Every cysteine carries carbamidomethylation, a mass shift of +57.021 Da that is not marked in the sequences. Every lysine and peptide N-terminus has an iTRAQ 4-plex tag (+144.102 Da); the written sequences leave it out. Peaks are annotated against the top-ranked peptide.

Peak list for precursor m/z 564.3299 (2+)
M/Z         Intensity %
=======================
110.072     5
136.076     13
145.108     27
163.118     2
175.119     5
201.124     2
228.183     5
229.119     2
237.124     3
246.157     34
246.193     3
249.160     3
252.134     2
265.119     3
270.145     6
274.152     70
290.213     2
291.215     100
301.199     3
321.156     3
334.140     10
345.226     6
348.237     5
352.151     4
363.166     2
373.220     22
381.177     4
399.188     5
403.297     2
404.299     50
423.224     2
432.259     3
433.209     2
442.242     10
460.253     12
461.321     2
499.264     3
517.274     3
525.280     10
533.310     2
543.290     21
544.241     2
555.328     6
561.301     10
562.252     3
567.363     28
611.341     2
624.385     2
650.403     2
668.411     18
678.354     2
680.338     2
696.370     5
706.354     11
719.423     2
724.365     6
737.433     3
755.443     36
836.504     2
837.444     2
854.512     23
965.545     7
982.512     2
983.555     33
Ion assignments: y1 291.215, y2 404.299, y3 567.363, y4 668.411, y5 755.443, y6 854.512, b1 274.152, b2 373.220, b3 460.253, b4 561.301, b5 724.365, b6 837.444, y4-18 650.403, y5-18 737.433, y6-18 836.504, b3-18 442.242, b4-18 543.290, b5-18 706.354, a1 246.157, a2 345.226, a3 432.259, a4 533.310, a5 696.370, p-18^2 555.328, int TY-28 237.124, int TY 265.119, int STY-18 334.140, int STY 352.151, imm. Y 136.076, whole tag 145.108
Interpretation: EVSTYIK (0.99)
Modifications: only the fixed ones; Precursor mass error: -2.2 ppm; Intensity explained: 80%; Bonds covered: 6 of 6; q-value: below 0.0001; Source protein: Elongation factor 1-alpha 1 (Eef1a1, P10126); Organism: Mus musculus

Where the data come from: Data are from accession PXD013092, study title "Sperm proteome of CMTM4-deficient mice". Species of origin: Mus musculus. Sample conditions: material: sperm; itraq mix: Cmtm4 knockout and wild type. The protein sample was treated with trypsin for digestion. Instrument for these spectra: Q Exactive.